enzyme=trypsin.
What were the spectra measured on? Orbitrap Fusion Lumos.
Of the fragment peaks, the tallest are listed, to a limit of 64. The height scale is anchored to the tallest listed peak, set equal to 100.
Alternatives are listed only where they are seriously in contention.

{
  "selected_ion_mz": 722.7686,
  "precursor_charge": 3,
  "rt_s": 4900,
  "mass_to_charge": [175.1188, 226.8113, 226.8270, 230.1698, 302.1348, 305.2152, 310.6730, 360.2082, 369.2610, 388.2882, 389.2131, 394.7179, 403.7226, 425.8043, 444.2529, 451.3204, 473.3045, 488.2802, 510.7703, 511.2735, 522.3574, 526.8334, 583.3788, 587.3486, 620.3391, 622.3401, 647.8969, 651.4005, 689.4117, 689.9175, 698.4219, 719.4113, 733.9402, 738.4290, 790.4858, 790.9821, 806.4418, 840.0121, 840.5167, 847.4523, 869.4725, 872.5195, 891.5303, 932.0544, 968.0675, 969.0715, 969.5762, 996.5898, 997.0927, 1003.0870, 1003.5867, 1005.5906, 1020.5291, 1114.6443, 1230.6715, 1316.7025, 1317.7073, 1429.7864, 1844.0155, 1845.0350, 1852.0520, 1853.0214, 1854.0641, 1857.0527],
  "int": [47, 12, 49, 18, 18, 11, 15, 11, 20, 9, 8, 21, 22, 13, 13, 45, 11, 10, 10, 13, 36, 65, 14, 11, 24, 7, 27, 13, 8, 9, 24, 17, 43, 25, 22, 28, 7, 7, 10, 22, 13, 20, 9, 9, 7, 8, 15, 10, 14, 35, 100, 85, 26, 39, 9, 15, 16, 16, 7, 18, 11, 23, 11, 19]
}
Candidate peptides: {"(+304.21)-K(+304.21)LSDLETAIVVVDR": "near certain, 99%"}
Modified residues: a TMTpro tag on the N-terminus and a TMTpro tag on K1
Molecular formula: C84[13C]14H170N20[15N]4O29
Theoretical neutral mass: 2165.2917 Da
Precursor error: -3.5 ppm
Matched intensity: 39%
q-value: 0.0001
Neutral mass: 2165.284 Da
Residues whose order the peaks leave open: S3-D4, V12-D13
Fragment annotation: b4++ = 526.8334, y1+ = 175.1188, b8++ = 733.9402, y10+ = 1114.6443, b9++ isotope = 790.9821, b6++ = 647.8969, b7++ = 698.4219, b9++ = 790.4858, y8+ = 872.5195, b1++ = 369.2610, int ETA = 302.1348, y13+ = 1429.7864, y12+ isotope = 1317.7073, y12+ = 1316.7025, b13++ isotope = 997.0927, b5++ = 583.3788, b2++ = 425.8043, y5+ = 587.3486, cleaved tag = 305.2152, y4+ = 488.2802, b10++ isotope = 840.5167, b13++ = 996.5898, b7-H2O++ isotope = 689.9175, y3+ = 389.2131, b7-H2O++ = 689.4117, b10++ = 840.0121